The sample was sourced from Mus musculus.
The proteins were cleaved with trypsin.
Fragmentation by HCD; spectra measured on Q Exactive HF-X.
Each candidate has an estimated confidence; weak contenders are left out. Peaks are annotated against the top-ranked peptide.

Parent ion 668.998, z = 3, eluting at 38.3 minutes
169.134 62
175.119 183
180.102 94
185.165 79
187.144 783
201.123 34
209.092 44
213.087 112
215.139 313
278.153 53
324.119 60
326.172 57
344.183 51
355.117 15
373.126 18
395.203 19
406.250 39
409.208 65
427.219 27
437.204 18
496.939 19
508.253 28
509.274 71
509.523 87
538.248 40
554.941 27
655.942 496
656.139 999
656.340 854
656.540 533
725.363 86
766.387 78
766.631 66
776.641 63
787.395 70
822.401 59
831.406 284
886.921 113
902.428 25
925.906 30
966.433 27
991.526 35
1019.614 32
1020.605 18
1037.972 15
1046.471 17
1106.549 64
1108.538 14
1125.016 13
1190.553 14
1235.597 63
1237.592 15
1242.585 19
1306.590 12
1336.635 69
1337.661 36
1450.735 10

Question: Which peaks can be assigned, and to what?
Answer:
a2 187.144
b2 215.139
y2 278.153
b3-H2O 326.172
b3 344.183
y3 406.250
internal PDLT 427.219
b5-H2O 538.248
y12^2 725.363
y14-H2O^2 822.401
y14^2 831.406
y15-H2O^2 886.921
y8 991.526
y9 1106.549
y10 1235.597
y11 1336.635

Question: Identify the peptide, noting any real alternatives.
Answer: TLEPDLTEDDVENKKMK, 0.99

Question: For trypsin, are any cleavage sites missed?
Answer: The enzyme failed to cut after K14 and K15, giving a count of 2.

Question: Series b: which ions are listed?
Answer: b2 and b3.

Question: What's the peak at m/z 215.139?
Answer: It is b2 at m/z 215.139: the first 2 residues (TL), charge 1+.

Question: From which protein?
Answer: Transcriptional repressor p66 alpha (Gatad2a, Q8CHY6), residues 14 to 30.